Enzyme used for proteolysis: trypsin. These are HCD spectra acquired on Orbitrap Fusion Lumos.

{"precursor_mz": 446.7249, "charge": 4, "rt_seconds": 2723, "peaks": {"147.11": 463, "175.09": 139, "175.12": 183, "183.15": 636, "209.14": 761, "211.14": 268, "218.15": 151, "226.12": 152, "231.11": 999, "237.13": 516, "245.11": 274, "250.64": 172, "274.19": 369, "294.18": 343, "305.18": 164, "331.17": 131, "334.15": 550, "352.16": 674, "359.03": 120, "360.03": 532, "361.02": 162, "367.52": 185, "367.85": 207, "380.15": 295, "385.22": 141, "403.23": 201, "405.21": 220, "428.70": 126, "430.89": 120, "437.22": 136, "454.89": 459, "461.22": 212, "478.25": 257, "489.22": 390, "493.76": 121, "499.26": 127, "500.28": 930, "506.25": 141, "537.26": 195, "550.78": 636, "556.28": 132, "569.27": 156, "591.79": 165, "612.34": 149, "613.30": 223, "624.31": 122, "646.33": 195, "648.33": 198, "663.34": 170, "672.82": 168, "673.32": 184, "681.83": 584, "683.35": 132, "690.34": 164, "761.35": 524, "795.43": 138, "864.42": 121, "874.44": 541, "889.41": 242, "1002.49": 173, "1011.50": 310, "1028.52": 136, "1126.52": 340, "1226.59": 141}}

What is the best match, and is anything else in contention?
HVDHLDRLNFDQFK
Estimated confidence: 0.99

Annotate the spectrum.
147.11 y1, 294.18 y2, 537.26 y4, 591.79 y9++, 648.33 y10++, 478.25 y11+++, 237.13 b2, 352.16 b3, 489.22 b4, 245.11 b4++, 437.22 b7++, 493.76 b8++, 550.78 b9++, 367.52 b9+++, 624.31 b10++, 681.83 b11++, 454.89 b11+++, 405.21 y3-NH3, 334.15 b3-H2O, 428.70 b7-NH3++, 672.82 b11-H2O++, 673.32 b11-NH3++, 209.14 a2, 461.22 a4, 385.22 internal LDR, 499.26 internal DRLN, 367.85 b9+++ isotope